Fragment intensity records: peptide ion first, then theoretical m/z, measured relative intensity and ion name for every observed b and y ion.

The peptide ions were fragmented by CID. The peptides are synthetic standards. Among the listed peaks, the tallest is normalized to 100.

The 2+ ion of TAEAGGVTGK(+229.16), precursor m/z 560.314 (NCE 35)
173.09   2 (b2)
302.13   5 (b3)
345.72   1 (y5++)
373.17   7 (b4)
374.23   2 (y6++)
376.28   9 (y1)
409.75   5 (y7++)
430.19   6 (b5)
433.30   44 (y2)
474.27   16 (y8++)
487.21   5 (b6)
534.34   100 (y3)
586.28   37 (b7)
633.41   11 (y4)
687.33   18 (b8)
690.43   15 (y5)
744.35   4 (b9)
747.46   20 (y6)
818.49   10 (y7)

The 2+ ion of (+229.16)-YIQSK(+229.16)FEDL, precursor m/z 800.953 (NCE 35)
393.23   10 (b1)
506.32   7 (b2)
523.24   1 (y4)
539.84   10 (b5++)
613.37   9 (b6++)
634.38   7 (b3)
677.89   20 (b7++)
721.41   5 (b4)
735.41   100 (b8++)
880.50   3 (y5)
967.53   8 (y6)
1078.67   5 (b5)
1095.59   8 (y7)
1208.67   9 (y8)

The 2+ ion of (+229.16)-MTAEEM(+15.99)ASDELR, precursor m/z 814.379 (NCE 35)
288.20   59 (y2)
361.21   20 (b1)
417.25   100 (y3)
462.26   22 (b2)
483.71   6 (y8++)
532.27   9 (y4)
533.30   22 (b3)
619.30   16 (y5)
662.34   53 (b4)
690.34   13 (y6)
791.38   61 (b5)
837.38   25 (y7)
938.42   15 (b6)
966.42   22 (y8)
1009.45   15 (b7)
1095.46   9 (y9)
1096.49   11 (b8)
1166.50   13 (y10)
1211.51   81 (b9)
1267.55   22 (y11)
1340.55   56 (b10)
1453.64   15 (b11)

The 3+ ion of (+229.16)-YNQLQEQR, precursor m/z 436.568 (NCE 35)
175.12   11 (y1)
280.64   11 (y4++)
303.18   20 (y2)
337.19   17 (y5++)
393.23   8 (b1)
401.21   17 (y6++)
432.22   10 (y3)
458.24   1 (y7++)
507.28   29 (b2)
560.28   100 (y4)
635.34   18 (b3)
673.36   25 (y5)
748.42   3 (b4)

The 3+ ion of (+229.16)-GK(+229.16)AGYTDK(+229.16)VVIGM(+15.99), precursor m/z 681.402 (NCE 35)
223.07   4 (y2)
336.16   8 (y3)
358.25   4 (b3++)
386.76   4 (b4++)
468.29   16 (b5++)
503.79   28 (y7++)
518.81   12 (b6++)
534.30   8 (y5)
576.33   92 (b7++)
635.85   4 (y9++)
664.36   4 (y10++)
754.96   16 (b8++)
804.49   32 (b9++)
854.02   100 (b10++)
891.55   20 (y6)
910.57   68 (b11++)
935.57   12 (b5)
939.08   12 (b12++)
1151.65   4 (b7)

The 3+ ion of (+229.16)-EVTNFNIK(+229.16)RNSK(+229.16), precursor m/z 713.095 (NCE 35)
359.21   27 (b1)
367.23   2 (y4++)
376.28   9 (y1)
458.28   13 (b2)
463.31   9 (y2)
545.86   7 (y5++)
559.33   10 (b3)
577.35   16 (y3)
602.40   8 (y6++)
659.42   11 (y7++)
673.37   13 (b4)
702.92   16 (b8++)
733.45   15 (y4)
780.97   23 (b9++)
789.98   19 (y9++)
820.44   8 (b5)
837.99   9 (b10++)
840.50   26 (y10++)
881.50   15 (b11++)
890.04   100 (y11++)
934.48   9 (b6)
1047.57   5 (b7)
1090.71   2 (y5)
1203.79   1 (y6)
1317.84   1 (y7)
1404.83   2 (b8)

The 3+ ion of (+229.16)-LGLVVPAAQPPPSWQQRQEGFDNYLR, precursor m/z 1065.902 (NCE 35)
343.25   3 (b1)
400.28   7 (b2)
513.36   19 (b3)
565.31   27 (y4)
571.27   1 (y9++)
612.43   29 (b4)
649.32   2 (y10++)
680.34   3 (y5)
711.50   37 (b5)
713.35   2 (y11++)
777.38   2 (y12++)
808.55   2 (b6)
827.40   1 (y6)
870.42   3 (y13++)
879.59   3 (b7)
884.43   16 (y7)
913.93   2 (y14++)
950.62   7 (b8)
962.46   6 (y15++)
1010.98   17 (y16++)
1013.47   10 (y8)
1028.09   8 (b17++)
1078.68   16 (b9)
1092.12   3 (b18++)
1123.54   4 (y18++)
1141.53   2 (y9)
1156.64   8 (b19++)
1159.06   6 (y19++)
1175.73   2 (b10)
1185.15   2 (b20++)
1194.58   5 (y20++)
1243.10   100 (y21++)
1258.68   1 (b21++)
1272.79   3 (b11)
1292.64   15 (y22++)
1316.20   49 (b22++)
1342.17   29 (y23++)
1398.71   7 (y24++)
1427.23   36 (y25++)
1454.75   2 (b24++)
1456.87   2 (b13)
1511.29   15 (b25++)
1553.75   10 (y12)
1642.95   1 (b14)

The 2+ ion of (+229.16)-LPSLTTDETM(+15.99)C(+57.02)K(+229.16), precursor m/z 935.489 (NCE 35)
343.25   50 (b1)
376.28   9 (y1)
536.31   5 (y2)
640.42   9 (b4)
683.34   9 (y3)
741.47   14 (b5)
764.37   45 (y11++)
784.39   18 (y4)
913.43   68 (y5)
957.55   45 (b7)
1028.46   9 (y6)
1086.59   14 (b8)
1129.51   14 (y7)
1187.64   9 (b9)
1230.55   18 (y8)
1343.64   5 (y9)
1494.70   5 (b11)
1527.72   100 (y11)

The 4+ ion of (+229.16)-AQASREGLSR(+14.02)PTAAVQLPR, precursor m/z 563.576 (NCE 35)
175.12   6 (y1)
257.16   1 (y4++)
272.17   11 (y2)
301.21   8 (b1)
342.21   1 (y6++)
372.22   17 (b5++)
385.26   15 (y3)
428.26   3 (y8++)
429.27   56 (b2)
433.92   5 (b10+++)
436.74   9 (b6++)
441.60   3 (y12+++)
460.61   2 (y13+++)
465.25   3 (b7++)
466.27   2 (b11+++)
476.78   16 (y9++)
499.95   8 (b12+++)
500.30   13 (b3)
503.62   2 (y14+++)
513.31   45 (y4)
521.80   11 (b8++)
523.63   11 (b13+++)
547.31   39 (b14+++)
555.66   20 (y15+++)
565.31   2 (b9++)
580.33   20 (b15+++)
584.67   8 (y16+++)
587.34   7 (b4)
605.36   12 (y11++)
608.35   13 (y17+++)
612.38   29 (y5)
623.02   94 (b16+++)
650.37   18 (b10++)
651.03   16 (y18+++)
660.71   100 (b17+++)
661.90   12 (y12++)
683.42   24 (y6)
690.41   40 (y13++)
693.06   24 (b18+++)
698.90   100 (b11++)
743.44   1 (b5)
749.42   3 (b12++)
754.46   15 (y7)
754.93   48 (y14++)
784.94   2 (b13++)
820.46   6 (b14++)
855.50   7 (y8)
869.99   9 (b15++)
872.48   1 (b6)
912.02   1 (y17++)
929.50   1 (b7)
934.02   30 (b16++)
952.56   30 (y9)
976.05   1 (y18++)
990.56   10 (b17++)

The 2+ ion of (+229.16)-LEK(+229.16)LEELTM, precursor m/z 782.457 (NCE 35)
343.25   4 (b1)
471.82   6 (b4++)
472.30   9 (b2)
536.34   38 (b5++)
600.87   100 (b6++)
657.41   67 (b7++)
707.93   69 (b8++)
829.55   2 (b3)
942.64   2 (b4)
1071.68   4 (b5)
1092.62   7 (y7)
1200.72   4 (b6)
1221.66   5 (y8)
1313.81   2 (b7)

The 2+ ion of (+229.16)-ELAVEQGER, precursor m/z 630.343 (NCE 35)
304.16   1 (y2)
359.21   45 (b1)
361.18   4 (y3)
394.70   1 (y7++)
472.30   47 (b2)
489.24   81 (y4)
543.33   64 (b3)
618.28   31 (y5)
642.40   54 (b4)
717.35   22 (y6)
771.45   100 (b5)
788.39   44 (y7)
899.50   26 (b6)
901.47   51 (y8)
956.53   12 (b7)
1085.57   37 (b8)

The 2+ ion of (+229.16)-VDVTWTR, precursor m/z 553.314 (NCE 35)
175.12   10 (y1)
276.17   2 (y2)
329.24   12 (b1)
444.27   100 (b2)
462.25   5 (y3)
543.33   13 (b3)
563.29   6 (y4)
644.38   32 (b4)
662.36   94 (y5)
777.39   26 (y6)
830.46   20 (b5)
931.51   16 (b6)